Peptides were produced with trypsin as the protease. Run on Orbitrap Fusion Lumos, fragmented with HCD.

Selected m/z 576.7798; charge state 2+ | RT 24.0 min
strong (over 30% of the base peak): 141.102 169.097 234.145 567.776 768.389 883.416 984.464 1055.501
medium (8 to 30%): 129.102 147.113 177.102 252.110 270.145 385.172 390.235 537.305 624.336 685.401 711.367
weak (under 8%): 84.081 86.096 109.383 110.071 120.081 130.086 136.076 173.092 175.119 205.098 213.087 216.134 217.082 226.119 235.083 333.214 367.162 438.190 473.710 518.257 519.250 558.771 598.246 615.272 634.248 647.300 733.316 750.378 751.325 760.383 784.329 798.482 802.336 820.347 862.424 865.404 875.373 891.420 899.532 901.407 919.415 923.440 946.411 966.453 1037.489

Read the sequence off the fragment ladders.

The precursor is at m/z 576.7798, its charge is 2+, and its neutral mass is 1151.545 Da.

The y series is read from the C-terminus and starts from water plus a proton (19.018):
y1 147.113: +128.095 = K
y2 234.145: +87.032 = S
y3 333.214: +99.069 = V
y4 390.235: +57.021 = G
y5 537.305: +147.070 = F
y6 624.336: +87.031 = S
y7 711.367: +87.031 = S
y8 768.389: +57.022 = G
y9 883.416: +115.027 = D
y10 984.464: +101.048 = T
y11 1055.501: +71.037 = A
What is left from the last y ion to MH+: 97.05 = P

Series: b; read from: N-terminus; start: a proton (1.007):
b2 169.097: +168.090 = a gap, perhaps A + P
b3 270.145: +101.048 = T
b4 385.172: +115.027 = D
b(n) 820.347: +435.175 = unidentified residues
b(n) 919.415: +99.068 = V
Step from the final b ion to the whole peptide (MH+ - H2O): 215.13 = a gap, perhaps K + S

Calculated mass 1151.546 Da; matched peptide PATDGSSFGVSK.

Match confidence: firm, 99%
Interpreted peaks:
| m/z | ion |
|---|---|
| 84.081 | K-NH3 immonium |
| 120.081 | F immonium |
| 129.102 | y_1-H2O |
| 130.086 | y_1-NH3 |
| 141.102 | a_2 |
| 147.113 | y_1 |
| 169.097 | b_2 |
| 173.092 | int(AT) |
| 177.102 | int(FG-CO) |
| 205.098 | int(FG) |
| 216.134 | y_2-H2O |
| 217.082 | int(TD) |
| 234.145 | y_2 |
| 270.145 | b_3 |
| 333.214 | y_3 |
| 367.162 | b_4-H2O |
| 385.172 | b_4 |
| 390.235 | y_4 |
| 519.250 | y_11-H2O 2+ |
| 537.305 | y_5 |
| 567.776 | parent-H2O 2+ |
| 598.246 | b_7-H2O |
| 624.336 | y_6 |
| 711.367 | y_7 |
| 750.378 | y_8-H2O |
| 768.389 | y_8 |
| 802.336 | b_9-H2O |
| 820.347 | b_9 |
| 865.404 | y_9-H2O |
| 883.416 | y_9 |
| 891.420 | a_10 |
| 901.407 | b_10-H2O |
| 919.415 | b_10 |
| 966.453 | y_10-H2O |
| 984.464 | y_10 |
| 1037.489 | y_11-H2O |
| 1055.501 | y_11 |